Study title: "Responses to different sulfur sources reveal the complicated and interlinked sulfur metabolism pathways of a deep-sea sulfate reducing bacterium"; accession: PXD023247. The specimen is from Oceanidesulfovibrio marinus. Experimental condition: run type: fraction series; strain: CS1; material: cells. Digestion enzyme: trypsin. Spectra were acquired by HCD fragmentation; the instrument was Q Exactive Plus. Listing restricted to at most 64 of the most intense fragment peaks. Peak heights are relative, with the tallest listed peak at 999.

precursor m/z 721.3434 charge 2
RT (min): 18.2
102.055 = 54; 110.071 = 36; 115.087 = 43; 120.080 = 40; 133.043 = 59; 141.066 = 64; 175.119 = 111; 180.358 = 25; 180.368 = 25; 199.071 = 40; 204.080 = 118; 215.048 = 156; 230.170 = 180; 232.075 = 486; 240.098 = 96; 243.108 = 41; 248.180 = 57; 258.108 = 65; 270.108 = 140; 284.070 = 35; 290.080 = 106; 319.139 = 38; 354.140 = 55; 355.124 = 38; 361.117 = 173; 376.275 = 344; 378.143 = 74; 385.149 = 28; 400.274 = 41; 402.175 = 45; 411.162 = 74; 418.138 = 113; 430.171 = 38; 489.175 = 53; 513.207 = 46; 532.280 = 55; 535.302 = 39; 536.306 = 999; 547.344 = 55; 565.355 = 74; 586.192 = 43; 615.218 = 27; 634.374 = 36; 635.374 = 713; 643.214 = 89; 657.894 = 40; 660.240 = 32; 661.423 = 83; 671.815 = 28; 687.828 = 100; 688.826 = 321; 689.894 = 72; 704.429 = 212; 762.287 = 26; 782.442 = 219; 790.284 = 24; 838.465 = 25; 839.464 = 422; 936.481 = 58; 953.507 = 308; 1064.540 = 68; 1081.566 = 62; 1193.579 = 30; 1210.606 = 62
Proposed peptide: AC[+57.0215]EQNGFVC[+57.0215]K[+229.1629]
Match probability: 99%
PTMs: carbamidomethylation on C2, carbamidomethylation on C9 and a TMT 6/10/11-plex tag on K10 | Monoisotopic mass: 1440.6693 Da | Share of listed intensity explained: 68% | Protein: Lactate utilization protein (DQK91_10510, A0A6P1ZIQ6) | Order not shown by the fragments: A1-C2
Fragment assignments: [(376.275, "y1 +K[+229.1629]"), (536.306, "y2 +C[+57.0215]"), (635.374, "y3 +V"), (782.442, "y4 +F"), (839.464, "y5 +G"), (953.507, "y6 +N"), (1081.566, "y7 +Q"), (1210.606, "y8 +E"), (232.075, "b2 +AC[+57.0215]"), (361.117, "b3 +E"), (489.175, "b4 +Q"), (660.240, "b6 +NG"), (936.481, "y6-NH3"), (1064.540, "y7-NH3"), (1193.579, "y8-NH3"), (586.192, "b5-NH3"), (643.214, "b6-NH3"), (790.284, "b7-NH3"), (204.080, "a2"), (240.098, "int(EQ-H2O)"), (243.108, "int(QN)"), (258.108, "int(EQ)"), (290.080, "int(C[+57.0215]E)"), (319.139, "int(NGF)"), (418.138, "int(C[+57.0215]EQ)"), (102.055, "imm(E)"), (120.080, "imm(F)"), (133.043, "imm(C(cam))"), (230.170, "whole tag")]